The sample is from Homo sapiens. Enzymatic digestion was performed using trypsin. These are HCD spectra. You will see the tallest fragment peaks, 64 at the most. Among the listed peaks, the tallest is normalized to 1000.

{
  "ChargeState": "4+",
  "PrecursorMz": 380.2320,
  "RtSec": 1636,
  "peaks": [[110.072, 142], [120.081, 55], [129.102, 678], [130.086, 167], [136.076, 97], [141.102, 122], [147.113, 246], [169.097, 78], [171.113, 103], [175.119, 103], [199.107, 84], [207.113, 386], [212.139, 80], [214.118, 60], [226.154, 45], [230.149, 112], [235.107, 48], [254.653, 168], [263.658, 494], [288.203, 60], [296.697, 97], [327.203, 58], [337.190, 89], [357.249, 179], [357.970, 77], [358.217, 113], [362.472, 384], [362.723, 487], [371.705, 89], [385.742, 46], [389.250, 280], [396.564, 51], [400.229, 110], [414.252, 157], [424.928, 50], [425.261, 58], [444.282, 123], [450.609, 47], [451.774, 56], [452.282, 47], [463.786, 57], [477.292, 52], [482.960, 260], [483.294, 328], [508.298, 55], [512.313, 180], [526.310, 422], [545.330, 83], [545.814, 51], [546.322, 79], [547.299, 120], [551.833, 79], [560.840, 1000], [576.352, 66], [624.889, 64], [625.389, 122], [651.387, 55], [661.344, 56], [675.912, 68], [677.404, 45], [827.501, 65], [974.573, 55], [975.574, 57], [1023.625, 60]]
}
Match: APTKPPVGPKTSPLK (99%)
Intensity explained: 54%
Protein: ELL-associated factor 1 (EAF1, Q96JC9)
Location: 147-161
Organism: Homo sapiens
Observed mass: 1516.899 Da
Stretches of unproven order: P9-K10, P13-L14
Labelled peaks:
ion	m/z
y1	147.113
y3	357.249
y4	444.282
y5	545.330
y7²⁺	385.742
y8	827.501
y8²⁺	414.252
y9²⁺	463.786
y10	1023.625
y10²⁺	512.313
y11²⁺	560.840
y12²⁺	624.889
y13³⁺	450.609
y14³⁺	482.960
y14⁴⁺	362.472
b2	169.097
y1-H2O	129.102
y1-NH3	130.086
y11-H2O²⁺	551.833
b14-H2O²⁺	677.404
a2	141.102
internal-PTK	327.203
internal-PPVGPK	576.352
y14⁴⁺+i	362.723
y14³⁺+i	483.294